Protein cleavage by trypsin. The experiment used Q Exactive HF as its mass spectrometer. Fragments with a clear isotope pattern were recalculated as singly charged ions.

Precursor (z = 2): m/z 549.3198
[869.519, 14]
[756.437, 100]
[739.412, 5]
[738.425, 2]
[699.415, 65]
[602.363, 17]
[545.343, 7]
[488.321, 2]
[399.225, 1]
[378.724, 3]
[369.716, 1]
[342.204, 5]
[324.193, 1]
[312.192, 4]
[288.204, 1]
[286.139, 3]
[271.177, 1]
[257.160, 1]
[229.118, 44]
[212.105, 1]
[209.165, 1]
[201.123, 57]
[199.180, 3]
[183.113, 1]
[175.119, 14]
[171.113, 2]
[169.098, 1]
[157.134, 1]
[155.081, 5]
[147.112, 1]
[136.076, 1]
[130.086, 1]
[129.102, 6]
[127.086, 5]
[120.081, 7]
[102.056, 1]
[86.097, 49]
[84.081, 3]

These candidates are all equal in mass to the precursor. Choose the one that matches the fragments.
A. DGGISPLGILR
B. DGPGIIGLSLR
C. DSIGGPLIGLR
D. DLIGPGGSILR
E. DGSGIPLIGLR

Pick D, DLIGPGGSILR.

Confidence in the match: almost certain, 99%
Explained peaks:
- y1 +R, 175.119
- y2 +L, 288.204
- y4 +SI, 488.321
- y5 +G, 545.343
- y6 +G, 602.363
- y7 +P, 699.415
- y8 +G, 756.437
- y8 2+, 378.724
- y9 +I, 869.519
- b2 +DL, 229.118
- b3 +I, 342.204
- b4 +G, 399.225
- y2-NH3, 271.177
- y8-H2O, 738.425
- y8-NH3, 739.412
- y8-H2O 2+, 369.716
- b3-H2O, 324.193
- a2, 201.123
- internal-GP-CO, 127.086
- internal-GP, 155.081
- internal-IG, 171.113
- internal-GPG, 212.105
- immonium L/I, 86.097